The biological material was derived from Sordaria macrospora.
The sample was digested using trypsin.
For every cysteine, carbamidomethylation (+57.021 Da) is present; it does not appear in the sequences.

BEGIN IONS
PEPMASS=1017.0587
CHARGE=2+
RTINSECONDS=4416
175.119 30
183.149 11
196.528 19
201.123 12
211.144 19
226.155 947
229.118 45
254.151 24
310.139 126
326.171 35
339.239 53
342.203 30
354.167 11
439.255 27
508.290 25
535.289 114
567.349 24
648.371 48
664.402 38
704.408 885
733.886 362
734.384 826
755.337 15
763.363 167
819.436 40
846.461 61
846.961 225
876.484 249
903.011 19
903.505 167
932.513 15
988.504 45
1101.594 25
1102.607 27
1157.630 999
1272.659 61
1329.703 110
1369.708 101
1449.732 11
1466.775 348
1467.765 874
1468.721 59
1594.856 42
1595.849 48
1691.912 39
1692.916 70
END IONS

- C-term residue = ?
  R, arginine.

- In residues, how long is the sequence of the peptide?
  18 residues long.

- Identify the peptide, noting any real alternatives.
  {"IDIPKPPDPQLDPVGYLR": "firm"}

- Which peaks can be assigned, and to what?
  1157.630 -> y10, 226.155 -> int PK, 704.408 -> y6, 733.886 -> y13++, 1466.775 -> y13, 876.484 -> b8, 310.139 -> int PPD, 535.289 -> int PKPPD, 1329.703 -> b12, 1369.708 -> y12, 1692.916 -> y15 isotope, 1272.659 -> y11, 846.461 -> y15++, 339.239 -> int IPK, 1595.849 -> y14 isotope, 229.118 -> b2, 1594.856 -> y14, 819.436 -> y7, 1691.912 -> y15, 664.402 -> b6, 326.171 -> int DIP, 175.119 -> y1, 342.203 -> b3, 439.255 -> b4, 508.290 -> y4, 1101.594 -> b10, 254.151 -> int PVG, 567.349 -> b5, 211.144 -> int IP, 932.513 -> y8, 201.123 -> a2, 1449.732 -> y13-NH3, 183.149 -> int IP-CO